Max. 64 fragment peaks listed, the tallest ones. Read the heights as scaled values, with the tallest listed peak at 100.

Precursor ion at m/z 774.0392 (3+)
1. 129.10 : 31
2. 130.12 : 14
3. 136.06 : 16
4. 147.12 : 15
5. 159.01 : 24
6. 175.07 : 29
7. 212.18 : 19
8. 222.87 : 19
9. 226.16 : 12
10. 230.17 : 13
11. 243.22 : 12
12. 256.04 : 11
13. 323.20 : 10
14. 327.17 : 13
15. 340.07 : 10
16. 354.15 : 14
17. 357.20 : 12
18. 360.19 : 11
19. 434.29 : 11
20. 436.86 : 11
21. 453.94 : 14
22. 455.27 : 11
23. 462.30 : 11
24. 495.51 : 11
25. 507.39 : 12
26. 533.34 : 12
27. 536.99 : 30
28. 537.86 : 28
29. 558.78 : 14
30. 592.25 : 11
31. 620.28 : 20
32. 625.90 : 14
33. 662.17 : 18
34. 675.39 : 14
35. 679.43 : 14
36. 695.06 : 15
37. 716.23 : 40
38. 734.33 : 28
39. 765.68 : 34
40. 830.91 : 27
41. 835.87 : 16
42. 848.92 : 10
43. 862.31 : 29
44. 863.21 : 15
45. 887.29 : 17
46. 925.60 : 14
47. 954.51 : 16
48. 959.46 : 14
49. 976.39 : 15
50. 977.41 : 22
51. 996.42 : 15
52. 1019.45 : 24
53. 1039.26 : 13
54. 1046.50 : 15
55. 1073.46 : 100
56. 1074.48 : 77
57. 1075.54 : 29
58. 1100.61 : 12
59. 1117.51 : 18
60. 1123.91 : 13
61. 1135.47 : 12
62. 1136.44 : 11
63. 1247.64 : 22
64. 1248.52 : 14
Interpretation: SAAPNDKFSESLPNQNSVMQR
Match confidence: 0.99
Modified residues: none
Molecular formula: C96H154N30O35S
Error: +1.9 ppm
Explained intensity: 37%
Bonds covered: 11 of 20
Protein match: Protein transport protein sec16 (sec16a.L, A0A8J0TIW6)
Position in protein: 862-882
Observed mass: 2319.096 Da
Order not shown by the fragments: S1-A2, N5-L12, M19-Q20
What each peak is: 159.01: b2+; 175.07: y1+; 230.17: b3+; 327.17: b4+; 434.29: y3+; 533.34: y4+; 558.78: b11-H2O++; 620.28: y5+; 734.33: y6+; 862.31: y7+; 863.21: y7+ isotope; 976.39: y8+; 1046.50: y18++; 1073.46: y9+; 1074.48: y9+ isotope; 1247.64: b12+; 1248.52: b12+ isotope

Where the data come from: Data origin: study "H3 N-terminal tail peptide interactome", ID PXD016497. The sample originates from Xenopus laevis. The sample: material: egg extract; extract: biotinylated H3.3 N-terminal tail peptide pull-down, streptavidin beads. Proteins were digested with trypsin. Fragment spectra were generated by HCD and measured on Orbitrap Fusion. MS2 resolution: low (0.5 m/z tolerance).